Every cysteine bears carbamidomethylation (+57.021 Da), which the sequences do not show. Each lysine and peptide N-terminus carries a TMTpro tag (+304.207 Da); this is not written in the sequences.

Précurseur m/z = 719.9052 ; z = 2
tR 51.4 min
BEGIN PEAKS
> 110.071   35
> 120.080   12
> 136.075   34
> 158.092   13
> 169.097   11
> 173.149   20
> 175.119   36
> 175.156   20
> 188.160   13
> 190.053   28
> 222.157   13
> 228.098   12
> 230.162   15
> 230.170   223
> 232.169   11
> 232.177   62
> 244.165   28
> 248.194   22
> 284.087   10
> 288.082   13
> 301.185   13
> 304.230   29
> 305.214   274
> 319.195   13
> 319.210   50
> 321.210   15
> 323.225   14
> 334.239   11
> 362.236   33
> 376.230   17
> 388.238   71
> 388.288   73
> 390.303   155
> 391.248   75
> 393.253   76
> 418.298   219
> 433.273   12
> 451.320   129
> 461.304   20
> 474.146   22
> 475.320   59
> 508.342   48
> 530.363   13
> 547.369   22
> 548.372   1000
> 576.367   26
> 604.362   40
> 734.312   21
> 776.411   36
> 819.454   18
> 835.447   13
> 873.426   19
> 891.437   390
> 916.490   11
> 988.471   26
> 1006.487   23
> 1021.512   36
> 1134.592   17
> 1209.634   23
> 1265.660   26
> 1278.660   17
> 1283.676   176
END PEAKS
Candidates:
#1 IGEDGDPK	0.99
Mods: only the fixed ones
Elemental formula: C50[13C]14H105N11[15N]4O21
Precursor error: -0.1 ppm
Peak identities:
288.082,int. DGD
305.214,intact tag
390.303,a1
418.298,b1
451.320,y1
475.320,b2
530.363,y2-H2O
548.372,y2
576.367,a3
604.362,b3
776.411,b5
835.447,y5
873.426,b6-H2O
891.437,b6
1021.512,y7

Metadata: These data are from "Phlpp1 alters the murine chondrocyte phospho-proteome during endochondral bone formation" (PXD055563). Sampled organism(s): Mus musculus. Experimental condition: material: chondrocytes; extract: total protein (unenriched); fraction: 07. The peptides result from digestion with trypsin. The mass spectrometer was Orbitrap Fusion Lumos.